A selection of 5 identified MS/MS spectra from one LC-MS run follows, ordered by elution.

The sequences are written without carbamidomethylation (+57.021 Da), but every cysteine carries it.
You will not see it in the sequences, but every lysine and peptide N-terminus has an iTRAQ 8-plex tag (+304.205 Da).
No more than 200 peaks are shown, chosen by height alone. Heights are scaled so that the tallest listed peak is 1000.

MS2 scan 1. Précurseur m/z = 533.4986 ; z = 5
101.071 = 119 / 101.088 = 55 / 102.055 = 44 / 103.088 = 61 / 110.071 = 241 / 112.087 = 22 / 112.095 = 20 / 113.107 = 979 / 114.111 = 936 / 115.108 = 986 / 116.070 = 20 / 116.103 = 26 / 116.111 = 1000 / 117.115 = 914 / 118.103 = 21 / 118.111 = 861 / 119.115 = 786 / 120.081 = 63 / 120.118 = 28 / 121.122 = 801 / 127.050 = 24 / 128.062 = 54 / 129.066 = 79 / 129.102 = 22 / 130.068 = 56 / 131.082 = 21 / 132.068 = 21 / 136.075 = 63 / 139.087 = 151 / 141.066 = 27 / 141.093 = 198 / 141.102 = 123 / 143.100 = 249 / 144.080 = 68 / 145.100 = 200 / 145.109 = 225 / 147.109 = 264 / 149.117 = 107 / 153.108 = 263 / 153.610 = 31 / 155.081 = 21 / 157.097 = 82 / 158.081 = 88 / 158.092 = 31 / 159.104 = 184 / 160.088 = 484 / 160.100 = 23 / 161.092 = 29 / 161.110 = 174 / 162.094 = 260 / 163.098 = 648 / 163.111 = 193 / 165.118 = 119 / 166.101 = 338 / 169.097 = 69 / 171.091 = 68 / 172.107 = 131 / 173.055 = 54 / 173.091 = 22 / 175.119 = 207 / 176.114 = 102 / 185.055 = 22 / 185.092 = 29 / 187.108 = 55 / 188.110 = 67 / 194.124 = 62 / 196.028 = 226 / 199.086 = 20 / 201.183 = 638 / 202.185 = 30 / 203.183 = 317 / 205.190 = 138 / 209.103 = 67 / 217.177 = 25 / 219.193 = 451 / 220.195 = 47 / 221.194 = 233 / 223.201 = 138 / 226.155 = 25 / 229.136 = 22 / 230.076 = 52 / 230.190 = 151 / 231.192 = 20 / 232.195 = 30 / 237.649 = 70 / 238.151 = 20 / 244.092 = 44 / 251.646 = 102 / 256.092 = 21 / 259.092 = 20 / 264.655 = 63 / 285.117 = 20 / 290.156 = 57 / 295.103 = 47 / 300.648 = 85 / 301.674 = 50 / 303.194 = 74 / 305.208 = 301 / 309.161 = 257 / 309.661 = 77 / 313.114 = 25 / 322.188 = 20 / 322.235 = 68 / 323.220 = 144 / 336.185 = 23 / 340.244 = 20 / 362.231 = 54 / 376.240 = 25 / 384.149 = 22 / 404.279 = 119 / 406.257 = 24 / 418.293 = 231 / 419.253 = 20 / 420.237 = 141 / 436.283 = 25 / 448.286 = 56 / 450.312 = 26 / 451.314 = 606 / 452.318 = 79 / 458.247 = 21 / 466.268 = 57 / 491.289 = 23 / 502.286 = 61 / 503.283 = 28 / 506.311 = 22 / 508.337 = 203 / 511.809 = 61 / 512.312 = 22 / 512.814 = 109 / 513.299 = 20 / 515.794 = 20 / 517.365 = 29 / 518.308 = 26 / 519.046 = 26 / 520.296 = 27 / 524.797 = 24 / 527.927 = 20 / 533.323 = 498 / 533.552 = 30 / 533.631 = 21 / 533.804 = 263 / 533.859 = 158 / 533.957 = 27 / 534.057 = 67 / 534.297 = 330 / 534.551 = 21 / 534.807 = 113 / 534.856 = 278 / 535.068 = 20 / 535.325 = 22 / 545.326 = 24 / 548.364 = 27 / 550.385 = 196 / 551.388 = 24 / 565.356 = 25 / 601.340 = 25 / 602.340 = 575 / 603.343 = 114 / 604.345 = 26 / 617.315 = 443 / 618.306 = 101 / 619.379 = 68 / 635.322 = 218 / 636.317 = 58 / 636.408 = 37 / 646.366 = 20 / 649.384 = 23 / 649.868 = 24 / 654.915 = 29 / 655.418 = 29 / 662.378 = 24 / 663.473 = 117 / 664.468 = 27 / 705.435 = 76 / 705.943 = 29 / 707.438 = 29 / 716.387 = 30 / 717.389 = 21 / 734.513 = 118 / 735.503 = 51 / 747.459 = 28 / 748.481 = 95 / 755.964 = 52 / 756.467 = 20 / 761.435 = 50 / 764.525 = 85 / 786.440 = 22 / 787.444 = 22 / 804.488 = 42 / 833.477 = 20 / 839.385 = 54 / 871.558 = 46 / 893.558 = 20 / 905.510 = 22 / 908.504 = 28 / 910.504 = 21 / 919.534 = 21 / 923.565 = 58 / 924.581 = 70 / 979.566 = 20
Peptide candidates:
#1 TNDVAGDGTTTATVLAHAIVK | high
Backbone bonds with an ion: 9 of 20; Precursor neutral mass: 2662.457 Da; Order not fixed by the main ion series: V4-G6, D7-A16
Peaks accounted for:
| m/z | ion |
|---|---|
| 110.071 | imm(H) |
| 113.107 | reporter |
| 114.111 | reporter |
| 115.108 | reporter |
| 116.103 | reporter |
| 116.111 | reporter |
| 117.115 | reporter |
| 118.103 | reporter |
| 118.111 | reporter |
| 119.115 | reporter |
| 120.118 | reporter |
| 121.122 | reporter |
| 305.208 | whole tag |
| 406.257 | b1 |
| 436.283 | y5²⁺ |
| 451.314 | y1 |
| 452.318 | y1 M+1 |
| 502.286 | b2-H2O |
| 503.283 | b2-NH3 |
| 520.296 | b2 |
| 550.385 | y2 |
| 551.388 | y2 M+1 |
| 601.340 | y15³⁺ |
| 617.315 | b3-H2O |
| 618.306 | b3-NH3 |
| 635.322 | b3 |
| 654.915 | y10-H2O²⁺ |
| 655.418 | y10-NH3²⁺ |
| 663.473 | y3 |
| 705.435 | y11-H2O²⁺ |
| 705.943 | y11-H2O²⁺ M+1 |
| 716.387 | b4-H2O |
| 717.389 | b4-H2O M+1 |
| 734.513 | y4 |
| 755.964 | y12-H2O²⁺ |
| 756.467 | y12-H2O²⁺ M+1 |
| 871.558 | y5 |

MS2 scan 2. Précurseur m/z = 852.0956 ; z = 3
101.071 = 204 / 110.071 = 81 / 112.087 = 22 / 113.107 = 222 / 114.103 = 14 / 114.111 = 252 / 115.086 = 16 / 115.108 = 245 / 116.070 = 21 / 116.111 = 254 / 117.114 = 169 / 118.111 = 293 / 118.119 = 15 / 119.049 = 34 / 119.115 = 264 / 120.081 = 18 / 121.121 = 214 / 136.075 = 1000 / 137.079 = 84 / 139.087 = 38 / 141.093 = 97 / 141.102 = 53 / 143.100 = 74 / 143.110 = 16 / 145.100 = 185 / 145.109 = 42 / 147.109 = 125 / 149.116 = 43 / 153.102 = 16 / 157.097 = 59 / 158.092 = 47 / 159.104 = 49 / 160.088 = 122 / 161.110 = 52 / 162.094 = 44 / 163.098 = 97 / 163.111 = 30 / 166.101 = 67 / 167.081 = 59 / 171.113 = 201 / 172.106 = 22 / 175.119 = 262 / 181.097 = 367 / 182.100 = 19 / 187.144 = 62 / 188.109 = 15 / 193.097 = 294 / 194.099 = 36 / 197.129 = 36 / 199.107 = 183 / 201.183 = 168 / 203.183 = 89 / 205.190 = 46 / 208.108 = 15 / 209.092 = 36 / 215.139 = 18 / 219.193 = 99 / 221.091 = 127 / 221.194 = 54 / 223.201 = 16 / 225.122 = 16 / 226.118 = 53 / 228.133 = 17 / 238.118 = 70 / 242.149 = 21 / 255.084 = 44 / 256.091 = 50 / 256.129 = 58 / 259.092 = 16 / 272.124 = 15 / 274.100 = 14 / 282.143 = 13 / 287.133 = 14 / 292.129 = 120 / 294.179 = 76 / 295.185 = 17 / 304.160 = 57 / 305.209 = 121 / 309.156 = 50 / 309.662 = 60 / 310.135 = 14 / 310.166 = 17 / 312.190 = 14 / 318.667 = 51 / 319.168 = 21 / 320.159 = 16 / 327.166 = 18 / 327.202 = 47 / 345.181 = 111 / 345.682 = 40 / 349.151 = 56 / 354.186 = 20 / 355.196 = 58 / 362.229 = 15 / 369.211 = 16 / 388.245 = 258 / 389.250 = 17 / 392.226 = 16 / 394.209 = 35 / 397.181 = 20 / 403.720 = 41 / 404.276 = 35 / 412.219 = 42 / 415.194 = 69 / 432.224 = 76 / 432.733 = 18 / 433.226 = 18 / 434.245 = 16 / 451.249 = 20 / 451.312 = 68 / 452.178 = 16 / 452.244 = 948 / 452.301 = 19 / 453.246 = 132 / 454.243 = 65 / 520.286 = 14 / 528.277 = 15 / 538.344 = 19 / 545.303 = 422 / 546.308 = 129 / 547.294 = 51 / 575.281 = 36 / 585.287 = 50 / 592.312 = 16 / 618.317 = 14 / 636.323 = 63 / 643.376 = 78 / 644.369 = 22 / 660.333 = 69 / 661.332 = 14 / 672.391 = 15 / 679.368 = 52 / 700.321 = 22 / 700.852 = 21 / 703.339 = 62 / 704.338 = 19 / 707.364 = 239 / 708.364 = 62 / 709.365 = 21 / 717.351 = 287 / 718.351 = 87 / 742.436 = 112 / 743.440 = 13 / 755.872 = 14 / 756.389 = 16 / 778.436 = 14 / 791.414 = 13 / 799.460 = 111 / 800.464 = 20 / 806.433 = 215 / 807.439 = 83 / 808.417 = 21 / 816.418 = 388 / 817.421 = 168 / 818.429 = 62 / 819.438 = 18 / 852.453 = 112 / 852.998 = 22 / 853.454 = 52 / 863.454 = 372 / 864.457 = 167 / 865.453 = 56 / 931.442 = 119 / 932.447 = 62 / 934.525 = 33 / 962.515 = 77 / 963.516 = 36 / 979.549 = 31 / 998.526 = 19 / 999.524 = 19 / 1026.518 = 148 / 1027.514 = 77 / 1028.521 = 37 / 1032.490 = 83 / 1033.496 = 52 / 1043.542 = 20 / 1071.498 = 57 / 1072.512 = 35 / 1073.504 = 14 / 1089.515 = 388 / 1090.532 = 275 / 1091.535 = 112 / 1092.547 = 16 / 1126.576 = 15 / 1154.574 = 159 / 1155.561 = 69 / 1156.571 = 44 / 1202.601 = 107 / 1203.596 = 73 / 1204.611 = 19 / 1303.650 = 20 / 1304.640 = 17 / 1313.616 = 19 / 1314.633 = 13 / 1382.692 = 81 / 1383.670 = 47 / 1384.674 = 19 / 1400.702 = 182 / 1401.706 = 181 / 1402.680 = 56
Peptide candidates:
#1 M(ox)PSAVGYQPTLGTDVGDLQER | very high
Backbone bonds with an ion: 19 of 20; Precursor neutral mass: 2553.265 Da; Order not fixed by the main ion series: P2-S3
Peaks accounted for:
| m/z | ion |
|---|---|
| 101.071 | imm(Q) |
| 112.087 | imm(R-NH3) |
| 113.107 | reporter |
| 114.103 | reporter |
| 114.111 | reporter |
| 115.108 | reporter |
| 116.111 | reporter |
| 117.114 | reporter |
| 118.111 | reporter |
| 118.119 | reporter |
| 119.115 | reporter |
| 121.121 | reporter |
| 136.075 | imm(Y) |
| 137.079 | imm(Y) M+1 |
| 157.097 | int. VG |
| 158.092 | y1-NH3 |
| 171.113 | int. AV |
| 175.119 | y1 |
| 181.097 | int. PT-H2O |
| 182.100 | int. PT-H2O M+1 |
| 187.144 | int. TL-CO |
| 193.097 | int. GY-CO |
| 194.099 | int. GY-CO M+1 |
| 197.129 | int. TL-H2O |
| 199.107 | int. PT |
| 215.139 | int. TL |
| 221.091 | int. GY |
| 226.118 | int. QP |
| 228.133 | int. AVG |
| 238.118 | int. PSA-H2O |
| 242.149 | int. LQ |
| 256.091 | int. GTD-H2O |
| 256.129 | int. PSA |
| 272.124 | int. DVG |
| 274.100 | int. GTD |
| 287.133 | y2-NH3 |
| 292.129 | int. YQ |
| 294.179 | int. PTL-H2O |
| 295.185 | int. PTL-H2O M+1 |
| 304.160 | y2 |
| 305.209 | whole tag |
| 309.156 | int. QPT-H2O |
| 312.190 | int. PTL |
| 320.159 | int. VGY |
| 327.166 | int. QPT |
| 349.151 | int. GYQ |
| 355.196 | int. PSAV |
| 369.211 | int. PTLG |
| 412.219 | int. PSAVG |
| 415.194 | y3-NH3 |
| 432.224 | y3 |
| 433.226 | y3 M+1 |
| 452.244 | b1 |
| 453.246 | b1 M+1 |
| 528.277 | y4-NH3 |
| 545.303 | y4 |
| 546.308 | y4 M+1 |
| 575.281 | int. PSAVGY |
| 585.287 | int. PTLGTD |
| 618.317 | b3-H2O |
| 636.323 | b3 |
| 660.333 | y5 |
| 661.332 | y5 M+1 |
| 679.368 | a4 |
| 700.321 | y6-NH3 |
| 700.852 | y13²⁺ |
| 707.364 | b4 |
| 708.364 | b4 M+1 |
| 709.365 | b4 M+2 |
| 717.351 | y6 |
| 718.351 | y6 M+1 |
| 742.436 | b5-CH4SO |
| 743.440 | b5-CH4SO M+1 |
| 755.872 | y14-H2O²⁺ |
| 778.436 | a5 |
| 799.460 | b6-CH4SO |
| 800.464 | b6-CH4SO M+1 |
| 806.433 | b5 |
| 807.439 | b5 M+1 |
| 816.418 | y7 |
| 817.421 | y7 M+1 |
| 818.429 | y7 M+2 |
| 819.438 | y7 M+3 |
| 863.454 | b6 |
| 864.457 | b6 M+1 |
| 865.453 | b6 M+2 |
| 931.442 | y8 |
| 932.447 | y8 M+1 |
| 962.515 | b7-CH4SO |
| 963.516 | b7-CH4SO M+1 |
| 998.526 | a7 |
| 999.524 | a7 M+1 |
| 1026.518 | b7 |
| 1027.514 | b7 M+1 |
| 1028.521 | b7 M+2 |
| 1032.490 | y9 |
| 1033.496 | y9 M+1 |
| 1071.498 | y10-H2O |
| 1089.515 | y10 |
| 1126.576 | a8 |
| 1154.574 | b8 |
| 1202.601 | y11 |
| 1203.596 | y11 M+1 |
| 1303.650 | y12 |
| 1382.692 | y13-H2O |
| 1383.670 | y13-NH3 |
| 1384.674 | y13-NH3 M+1 |
| 1400.702 | y13 |
| 1401.706 | y13 M+1 |

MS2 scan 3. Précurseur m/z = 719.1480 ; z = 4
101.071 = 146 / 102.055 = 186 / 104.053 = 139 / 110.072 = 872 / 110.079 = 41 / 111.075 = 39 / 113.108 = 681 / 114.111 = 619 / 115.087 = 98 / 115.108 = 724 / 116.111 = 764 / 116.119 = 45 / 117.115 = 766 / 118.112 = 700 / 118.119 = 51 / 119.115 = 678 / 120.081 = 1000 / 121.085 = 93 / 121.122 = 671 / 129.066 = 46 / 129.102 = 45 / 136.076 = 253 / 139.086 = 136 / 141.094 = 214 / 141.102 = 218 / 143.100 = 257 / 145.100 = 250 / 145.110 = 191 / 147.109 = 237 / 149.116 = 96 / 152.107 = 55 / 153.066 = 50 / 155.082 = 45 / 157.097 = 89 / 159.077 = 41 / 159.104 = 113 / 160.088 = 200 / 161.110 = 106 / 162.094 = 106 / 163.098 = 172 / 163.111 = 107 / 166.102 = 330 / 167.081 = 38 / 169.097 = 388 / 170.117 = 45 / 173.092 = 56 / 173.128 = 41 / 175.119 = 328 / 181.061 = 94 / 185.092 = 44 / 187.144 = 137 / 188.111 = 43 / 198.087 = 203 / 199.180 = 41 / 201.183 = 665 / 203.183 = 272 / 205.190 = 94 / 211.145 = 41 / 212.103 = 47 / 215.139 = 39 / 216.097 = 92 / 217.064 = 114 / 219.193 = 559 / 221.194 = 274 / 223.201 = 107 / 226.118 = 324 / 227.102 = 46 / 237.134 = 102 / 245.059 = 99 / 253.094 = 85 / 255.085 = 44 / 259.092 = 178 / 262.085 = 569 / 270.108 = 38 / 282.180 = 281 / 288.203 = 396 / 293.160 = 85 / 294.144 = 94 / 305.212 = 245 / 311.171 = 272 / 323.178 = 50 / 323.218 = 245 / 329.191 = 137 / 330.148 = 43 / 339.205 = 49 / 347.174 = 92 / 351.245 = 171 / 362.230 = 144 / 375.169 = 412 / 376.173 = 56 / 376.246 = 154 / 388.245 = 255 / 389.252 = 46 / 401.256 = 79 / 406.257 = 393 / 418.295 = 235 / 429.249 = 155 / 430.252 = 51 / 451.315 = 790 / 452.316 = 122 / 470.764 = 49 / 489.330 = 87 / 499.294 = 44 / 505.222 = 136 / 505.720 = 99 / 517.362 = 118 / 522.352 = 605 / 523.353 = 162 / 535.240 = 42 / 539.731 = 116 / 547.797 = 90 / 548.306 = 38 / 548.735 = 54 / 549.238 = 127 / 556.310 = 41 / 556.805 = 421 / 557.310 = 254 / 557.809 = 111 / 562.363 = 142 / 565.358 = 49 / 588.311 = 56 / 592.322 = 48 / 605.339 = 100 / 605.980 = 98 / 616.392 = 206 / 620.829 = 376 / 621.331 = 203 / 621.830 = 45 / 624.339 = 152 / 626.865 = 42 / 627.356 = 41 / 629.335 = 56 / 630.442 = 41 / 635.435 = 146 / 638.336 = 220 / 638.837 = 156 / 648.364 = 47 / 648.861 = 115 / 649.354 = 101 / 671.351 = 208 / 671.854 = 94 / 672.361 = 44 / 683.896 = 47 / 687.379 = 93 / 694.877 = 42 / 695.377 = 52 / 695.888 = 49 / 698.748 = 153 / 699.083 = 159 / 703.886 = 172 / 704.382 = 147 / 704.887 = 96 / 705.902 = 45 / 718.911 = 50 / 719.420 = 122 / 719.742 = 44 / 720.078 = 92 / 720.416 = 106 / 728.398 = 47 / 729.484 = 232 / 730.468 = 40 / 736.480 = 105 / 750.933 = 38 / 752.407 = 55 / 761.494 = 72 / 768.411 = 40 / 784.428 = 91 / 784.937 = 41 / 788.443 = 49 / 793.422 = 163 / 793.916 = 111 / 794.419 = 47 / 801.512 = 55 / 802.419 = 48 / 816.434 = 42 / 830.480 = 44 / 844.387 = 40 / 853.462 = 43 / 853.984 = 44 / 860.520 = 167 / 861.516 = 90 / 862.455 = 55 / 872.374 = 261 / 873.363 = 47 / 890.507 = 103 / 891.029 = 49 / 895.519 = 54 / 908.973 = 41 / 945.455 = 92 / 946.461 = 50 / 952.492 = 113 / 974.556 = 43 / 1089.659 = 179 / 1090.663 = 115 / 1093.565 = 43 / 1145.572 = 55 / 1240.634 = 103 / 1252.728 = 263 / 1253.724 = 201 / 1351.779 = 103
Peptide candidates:
#1 TPIIMHDYLTGGFTANTTLAK | very high
Backbone bonds with an ion: 13 of 20; Precursor neutral mass: 2872.563 Da; Order not fixed by the main ion series: P2-I3, T10-G12, F13-T17
Peaks accounted for:
| m/z | ion |
|---|---|
| 104.053 | imm(M) |
| 110.072 | imm(H) |
| 111.075 | imm(H) M+1 |
| 113.108 | reporter |
| 114.111 | reporter |
| 115.108 | reporter |
| 116.111 | reporter |
| 116.119 | reporter |
| 117.115 | reporter |
| 118.112 | reporter |
| 118.119 | reporter |
| 119.115 | reporter |
| 121.122 | reporter |
| 136.076 | imm(Y) |
| 198.087 | int. TGG-H2O |
| 216.097 | int. TGG |
| 305.212 | whole tag |
| 406.257 | b1 |
| 451.315 | y1 |
| 452.316 | y1 M+1 |
| 499.294 | b6²⁺ |
| 522.352 | y2 |
| 523.353 | y2 M+1 |
| 547.797 | b7-H2O²⁺ |
| 556.805 | b7²⁺ |
| 557.310 | b7²⁺ M+1 |
| 557.809 | b7²⁺ M+2 |
| 592.322 | int. PIIMH |
| 616.392 | b3 |
| 626.865 | y9-H2O²⁺ |
| 627.356 | y9-NH3²⁺ |
| 629.335 | b8-H2O²⁺ |
| 635.435 | y3 |
| 638.336 | b8²⁺ |
| 638.837 | b8²⁺ M+1 |
| 694.877 | b9²⁺ |
| 695.377 | b9²⁺ M+1 |
| 729.484 | b4 |
| 736.480 | y4 |
| 793.422 | b12-H2O²⁺ |
| 793.916 | b12-H2O²⁺ M+1 |
| 794.419 | b12-H2O²⁺ M+2 |
| 802.419 | b12²⁺ |
| 860.520 | b5 |
| 861.516 | b5 M+1 |

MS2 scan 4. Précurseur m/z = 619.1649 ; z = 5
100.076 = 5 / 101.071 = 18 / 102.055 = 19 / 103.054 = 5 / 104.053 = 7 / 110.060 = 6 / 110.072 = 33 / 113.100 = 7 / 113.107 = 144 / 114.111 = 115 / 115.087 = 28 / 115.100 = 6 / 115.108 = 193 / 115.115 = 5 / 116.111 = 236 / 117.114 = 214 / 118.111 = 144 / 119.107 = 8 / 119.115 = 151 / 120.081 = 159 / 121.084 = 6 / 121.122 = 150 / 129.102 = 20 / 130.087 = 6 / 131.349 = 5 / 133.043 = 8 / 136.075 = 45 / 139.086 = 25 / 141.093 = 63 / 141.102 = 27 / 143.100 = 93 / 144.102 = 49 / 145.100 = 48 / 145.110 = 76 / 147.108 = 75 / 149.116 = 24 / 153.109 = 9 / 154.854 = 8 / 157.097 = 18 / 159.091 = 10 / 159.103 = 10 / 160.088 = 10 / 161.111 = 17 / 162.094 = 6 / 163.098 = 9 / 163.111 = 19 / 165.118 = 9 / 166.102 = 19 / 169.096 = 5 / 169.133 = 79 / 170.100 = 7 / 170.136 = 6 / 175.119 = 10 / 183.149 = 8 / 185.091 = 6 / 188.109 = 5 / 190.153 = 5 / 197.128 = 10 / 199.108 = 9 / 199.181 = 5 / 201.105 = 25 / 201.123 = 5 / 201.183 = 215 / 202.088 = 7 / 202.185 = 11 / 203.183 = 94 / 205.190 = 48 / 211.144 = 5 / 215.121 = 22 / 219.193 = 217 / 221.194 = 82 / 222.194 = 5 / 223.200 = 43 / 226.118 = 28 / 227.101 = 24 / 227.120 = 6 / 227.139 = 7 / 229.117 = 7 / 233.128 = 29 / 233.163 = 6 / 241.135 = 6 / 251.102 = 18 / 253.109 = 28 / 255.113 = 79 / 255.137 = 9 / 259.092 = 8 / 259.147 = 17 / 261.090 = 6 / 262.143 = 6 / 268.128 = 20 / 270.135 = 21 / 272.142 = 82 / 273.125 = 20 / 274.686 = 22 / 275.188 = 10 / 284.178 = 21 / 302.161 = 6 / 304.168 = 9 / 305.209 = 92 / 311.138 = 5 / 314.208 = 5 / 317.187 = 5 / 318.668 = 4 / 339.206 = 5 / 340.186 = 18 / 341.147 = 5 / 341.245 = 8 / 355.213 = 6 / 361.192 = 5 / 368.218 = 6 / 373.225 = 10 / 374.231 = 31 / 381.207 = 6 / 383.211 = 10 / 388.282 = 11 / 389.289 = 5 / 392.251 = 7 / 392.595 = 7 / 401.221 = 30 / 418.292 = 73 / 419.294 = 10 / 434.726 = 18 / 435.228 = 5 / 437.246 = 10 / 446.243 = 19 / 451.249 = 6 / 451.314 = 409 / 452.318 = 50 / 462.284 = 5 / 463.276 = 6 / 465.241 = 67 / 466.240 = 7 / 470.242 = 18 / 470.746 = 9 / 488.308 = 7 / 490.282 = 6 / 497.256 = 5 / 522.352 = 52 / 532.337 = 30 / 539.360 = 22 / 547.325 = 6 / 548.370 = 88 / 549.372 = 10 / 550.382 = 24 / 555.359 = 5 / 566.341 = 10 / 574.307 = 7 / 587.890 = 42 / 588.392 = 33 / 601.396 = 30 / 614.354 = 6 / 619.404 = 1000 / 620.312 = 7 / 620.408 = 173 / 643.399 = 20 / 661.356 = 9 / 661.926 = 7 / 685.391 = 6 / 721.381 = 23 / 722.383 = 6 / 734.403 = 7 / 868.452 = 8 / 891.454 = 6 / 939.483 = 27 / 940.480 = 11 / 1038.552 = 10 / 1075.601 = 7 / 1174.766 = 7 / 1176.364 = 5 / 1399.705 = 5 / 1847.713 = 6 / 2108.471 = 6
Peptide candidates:
#1 CPVPELLGGPSVFIFPPKPK | high
Backbone bonds with an ion: 6 of 19; Precursor neutral mass: 3090.788 Da; Order not fixed by the main ion series: P2-V3, P4-F15, P17-K18
Peaks accounted for:
| m/z | ion |
|---|---|
| 102.055 | imm(E) |
| 113.107 | reporter |
| 114.111 | reporter |
| 115.108 | reporter |
| 115.115 | reporter |
| 116.111 | reporter |
| 117.114 | reporter |
| 118.111 | reporter |
| 119.107 | reporter |
| 119.115 | reporter |
| 121.122 | reporter |
| 133.043 | imm(C(cam)) |
| 274.686 | y2²⁺ |
| 275.188 | y2²⁺ M+1 |
| 305.209 | whole tag |
| 340.186 | int. PEL |
| 437.246 | a1 |
| 451.314 | y1 |
| 452.318 | y1 M+1 |
| 465.241 | b1 |
| 466.240 | b1 M+1 |
| 539.360 | y4²⁺ |
| 548.370 | y2 |
| 549.372 | y2 M+1 |
| 587.890 | y5²⁺ |
| 588.392 | y5²⁺ M+1 |
| 661.356 | b3 |
| 1174.766 | y5 |

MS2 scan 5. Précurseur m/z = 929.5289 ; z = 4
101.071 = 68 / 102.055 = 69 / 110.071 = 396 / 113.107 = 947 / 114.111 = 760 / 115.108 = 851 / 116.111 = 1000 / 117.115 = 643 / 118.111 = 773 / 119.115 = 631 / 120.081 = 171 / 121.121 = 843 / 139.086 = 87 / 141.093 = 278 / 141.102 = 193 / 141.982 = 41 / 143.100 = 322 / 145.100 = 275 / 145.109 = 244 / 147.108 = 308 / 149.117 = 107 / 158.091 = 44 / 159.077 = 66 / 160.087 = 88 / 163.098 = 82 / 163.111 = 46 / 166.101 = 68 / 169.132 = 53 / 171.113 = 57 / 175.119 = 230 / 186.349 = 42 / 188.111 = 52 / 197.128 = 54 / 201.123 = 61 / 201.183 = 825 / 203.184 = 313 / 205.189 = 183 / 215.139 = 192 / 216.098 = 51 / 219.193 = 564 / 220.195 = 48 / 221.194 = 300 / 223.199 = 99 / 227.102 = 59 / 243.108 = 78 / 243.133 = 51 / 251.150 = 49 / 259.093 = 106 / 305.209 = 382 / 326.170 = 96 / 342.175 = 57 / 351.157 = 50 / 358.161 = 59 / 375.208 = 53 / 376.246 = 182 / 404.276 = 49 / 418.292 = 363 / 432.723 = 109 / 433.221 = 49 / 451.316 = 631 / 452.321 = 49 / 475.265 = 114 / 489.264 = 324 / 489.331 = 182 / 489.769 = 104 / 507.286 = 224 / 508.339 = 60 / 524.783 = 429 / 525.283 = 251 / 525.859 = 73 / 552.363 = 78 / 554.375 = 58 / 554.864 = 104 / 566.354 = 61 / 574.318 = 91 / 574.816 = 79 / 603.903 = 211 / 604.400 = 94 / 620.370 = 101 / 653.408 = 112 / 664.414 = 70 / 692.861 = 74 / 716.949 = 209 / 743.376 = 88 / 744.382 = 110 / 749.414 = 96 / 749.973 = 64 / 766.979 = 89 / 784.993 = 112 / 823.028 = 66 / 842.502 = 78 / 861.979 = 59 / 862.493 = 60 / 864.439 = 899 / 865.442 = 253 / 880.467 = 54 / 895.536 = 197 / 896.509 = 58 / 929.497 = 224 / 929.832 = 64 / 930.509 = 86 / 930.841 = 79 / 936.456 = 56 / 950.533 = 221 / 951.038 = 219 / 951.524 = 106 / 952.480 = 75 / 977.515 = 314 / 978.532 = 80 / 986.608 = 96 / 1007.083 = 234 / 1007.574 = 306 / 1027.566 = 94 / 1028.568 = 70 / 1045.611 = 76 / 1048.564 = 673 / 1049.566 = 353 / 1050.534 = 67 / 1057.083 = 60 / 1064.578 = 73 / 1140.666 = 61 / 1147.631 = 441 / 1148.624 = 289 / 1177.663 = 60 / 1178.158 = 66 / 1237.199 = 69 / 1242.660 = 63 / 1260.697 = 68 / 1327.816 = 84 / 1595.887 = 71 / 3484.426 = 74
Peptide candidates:
#1 AMLEDIAVLTGGQVISEDAGLKLETTK | very high
Backbone bonds with an ion: 19 of 26; Precursor neutral mass: 3714.086 Da; Order not fixed by the main ion series: G11-V14, S16-E17, A19-L21, L23-E24
Peaks accounted for:
| m/z | ion |
|---|---|
| 101.071 | imm(Q) |
| 102.055 | imm(E) |
| 113.107 | reporter |
| 114.111 | reporter |
| 115.108 | reporter |
| 116.111 | reporter |
| 117.115 | reporter |
| 118.111 | reporter |
| 119.115 | reporter |
| 121.121 | reporter |
| 216.098 | int. TGG |
| 243.108 | int. GGQ |
| 305.209 | whole tag |
| 342.175 | int. GGQV |
| 358.161 | int. LED |
| 376.246 | b1 |
| 451.316 | y1 |
| 452.321 | y1 M+1 |
| 507.286 | b2 |
| 552.363 | y2 |
| 620.370 | b3 |
| 653.408 | y3 |
| 664.414 | y6²⁺ |
| 749.414 | b4 |
| 784.993 | y9²⁺ |
| 842.502 | y10²⁺ |
| 864.439 | b5 |
| 865.442 | b5 M+1 |
| 895.536 | y5 |
| 950.533 | y12²⁺ |
| 951.038 | y12²⁺ M+1 |
| 977.515 | b6 |
| 1007.083 | y13²⁺ |
| 1048.564 | b7 |
| 1049.566 | b7 M+1 |
| 1147.631 | b8 |
| 1148.624 | b8 M+1 |
| 1177.663 | y17²⁺ |
| 1178.158 | y17²⁺ M+1 |
| 1260.697 | b9 |
| 1327.816 | y6 |
| 1595.887 | y25-H2O²⁺ |

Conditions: Sample organism: Microcystis aeruginosa. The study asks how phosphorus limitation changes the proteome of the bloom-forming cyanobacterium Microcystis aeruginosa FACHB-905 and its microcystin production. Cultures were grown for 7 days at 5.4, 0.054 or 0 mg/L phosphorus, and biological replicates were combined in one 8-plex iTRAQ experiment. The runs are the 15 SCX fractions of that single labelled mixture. Sample details: strain: FACHB-905; material: cells; medium: BG-11 with varied phosphorus; time: 7 days; mixed conditions: phosphorus 5.4 mg/L (2 replicates), 0.054 mg/L (3 replicates), 0 mg/L (3 replicates); fraction: SCX fraction 10. Digestion of the proteins employed trypsin. Instrument: Q Exactive HF; fragmentation: HCD.